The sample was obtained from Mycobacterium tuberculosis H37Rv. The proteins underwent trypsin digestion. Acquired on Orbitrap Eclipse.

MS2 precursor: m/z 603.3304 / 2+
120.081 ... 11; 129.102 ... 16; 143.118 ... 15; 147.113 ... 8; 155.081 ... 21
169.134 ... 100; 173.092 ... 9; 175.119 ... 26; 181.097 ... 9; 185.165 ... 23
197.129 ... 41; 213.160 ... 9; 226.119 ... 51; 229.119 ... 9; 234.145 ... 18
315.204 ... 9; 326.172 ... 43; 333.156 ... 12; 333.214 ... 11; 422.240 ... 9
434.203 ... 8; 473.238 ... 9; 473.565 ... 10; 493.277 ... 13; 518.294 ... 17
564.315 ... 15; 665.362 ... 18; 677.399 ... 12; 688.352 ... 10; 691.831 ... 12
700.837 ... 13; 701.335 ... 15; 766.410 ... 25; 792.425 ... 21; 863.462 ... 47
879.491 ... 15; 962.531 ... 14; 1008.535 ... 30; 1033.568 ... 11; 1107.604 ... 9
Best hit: ATAVADIAAQFK
Reliability: very high, 99%
Modifications: none
Theoretical neutral mass: 1204.6452 Da
Protein: Large ribosomal subunit protein uL10 (rplJ, P9WHE7)
Taxon: Mycobacterium tuberculosis
Neutral mass: 1204.646 Da
Peak assignments: [(226.119, "b3-H2O"), (863.462, "y8"), (766.410, "b9-H2O"), (155.081, "b2-H2O"), (792.425, "y7"), (129.102, "y1-H2O"), (564.315, "y5"), (962.531, "y9"), (493.277, "y4"), (677.399, "y6"), (1033.568, "y10"), (120.081, "imm F"), (422.240, "y3"), (173.092, "b2"), (147.113, "y1")]